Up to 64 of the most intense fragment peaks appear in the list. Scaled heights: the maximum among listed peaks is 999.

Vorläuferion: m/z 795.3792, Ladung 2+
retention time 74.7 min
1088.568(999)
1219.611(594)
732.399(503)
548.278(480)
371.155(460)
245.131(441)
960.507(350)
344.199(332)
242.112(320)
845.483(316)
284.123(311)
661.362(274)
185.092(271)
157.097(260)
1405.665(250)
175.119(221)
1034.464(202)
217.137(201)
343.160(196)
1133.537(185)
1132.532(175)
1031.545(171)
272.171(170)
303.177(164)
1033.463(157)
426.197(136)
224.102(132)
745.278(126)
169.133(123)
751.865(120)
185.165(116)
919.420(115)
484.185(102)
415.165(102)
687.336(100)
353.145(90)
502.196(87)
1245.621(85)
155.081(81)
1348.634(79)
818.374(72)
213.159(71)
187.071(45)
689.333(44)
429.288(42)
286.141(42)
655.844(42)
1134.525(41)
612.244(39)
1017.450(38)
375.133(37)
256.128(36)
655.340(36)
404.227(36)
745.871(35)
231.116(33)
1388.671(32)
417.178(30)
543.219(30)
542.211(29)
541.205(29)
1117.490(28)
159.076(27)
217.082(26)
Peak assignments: {"175.119": "y(1)", "303.177": "y(2)", "404.227": "y(3)", "548.278": "y(5)", "661.362": "y(6)", "732.399": "y(7)", "845.483": "y(8)", "960.507": "y(9)", "1031.545": "y(10)", "1088.568": "y(11)", "1219.611": "y(12)", "1405.665": "y(14)", "751.865": "y(15) 2+", "185.092": "b(2)", "242.112": "b(3)", "371.155": "b(4)", "502.196": "b(5)", "745.278": "b(8)", "224.102": "b(3)-H2O", "353.145": "b(4)-H2O", "484.185": "b(5)-H2O", "541.205": "b(6)-H2O", "612.244": "b(7)-H2O", "157.097": "a(2)", "343.160": "a(4)", "155.081": "internal-PG", "159.076": "internal-GE-CO", "187.071": "internal-GE", "284.123": "internal-PGE", "375.133": "internal-GEMG", "415.165": "internal-PGEM", "543.219": "internal-PGEMGA"}
Candidate: SPGEMGADIAIGSTQR
Confidence: 0.99
Could also be: none found
Modified residues: none | Monoisotopic mass: 1588.7515 Da | Backbone bonds with an ion: 14 of 15 | Protein: Glycine dehydrogenase (decarboxylating) (gcvP, Q5LLG8) | Protein positions: 257-272 | Organism: Ruegeria pomeroyi
Likely co-fragmented peptide: LMVIVNTENASNQR (2+), giving b(2) 245.131, b(3) 344.199, y(6) 689.333, y(7) 818.374, y(8) 919.420, y(9) 1033.463, y(10) 1132.532, y(11) 1245.621

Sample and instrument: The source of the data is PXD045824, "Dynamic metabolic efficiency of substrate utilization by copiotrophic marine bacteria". The study's record names Alteromonas macleodii and Ruegeria pomeroyi DSS-3. Conditions of this sample: strain: DSS-3; material: cells; medium: acetate. The digesting enzyme was trypsin. The instrument used was Orbitrap Fusion.